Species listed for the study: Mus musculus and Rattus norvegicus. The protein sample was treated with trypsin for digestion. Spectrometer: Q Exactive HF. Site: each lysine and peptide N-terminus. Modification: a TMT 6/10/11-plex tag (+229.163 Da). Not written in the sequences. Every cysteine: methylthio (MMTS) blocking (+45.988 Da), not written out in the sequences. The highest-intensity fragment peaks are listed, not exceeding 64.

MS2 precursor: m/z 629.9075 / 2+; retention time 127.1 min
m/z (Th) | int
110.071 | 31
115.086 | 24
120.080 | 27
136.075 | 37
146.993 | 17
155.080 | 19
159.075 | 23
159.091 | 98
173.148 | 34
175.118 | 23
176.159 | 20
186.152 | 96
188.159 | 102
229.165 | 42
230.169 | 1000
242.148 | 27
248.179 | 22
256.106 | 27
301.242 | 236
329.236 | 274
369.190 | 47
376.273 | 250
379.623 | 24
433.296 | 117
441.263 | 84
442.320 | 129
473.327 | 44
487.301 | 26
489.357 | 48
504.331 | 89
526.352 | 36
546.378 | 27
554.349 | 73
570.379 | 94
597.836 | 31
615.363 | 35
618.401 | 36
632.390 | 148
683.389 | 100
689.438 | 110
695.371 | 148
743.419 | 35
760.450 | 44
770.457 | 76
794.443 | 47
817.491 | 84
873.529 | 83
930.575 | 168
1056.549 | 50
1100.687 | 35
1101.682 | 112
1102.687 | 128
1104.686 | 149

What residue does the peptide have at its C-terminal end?
Lysine, symbol K.

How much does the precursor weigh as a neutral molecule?
1257.800 Da [(m/z − 1.00728) × 2].

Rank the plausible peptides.
VLQAELK
Certainty: 0.99

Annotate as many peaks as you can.
cleaved tag at 230.169, a1 at 301.242, b1 at 329.236, y1 at 376.273, b2 at 442.320, y2 at 489.357, b3 at 570.379, y3 at 618.401, y4 at 689.438, b5 at 770.457, y5 at 817.491, y6 at 930.575

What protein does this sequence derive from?
Acetyl-CoA carboxylase 1 (Acaca, Q5SWU9, Mus musculus), residues 1507 to 1513; the same sequence is also encoded elsewhere (other genes: 1).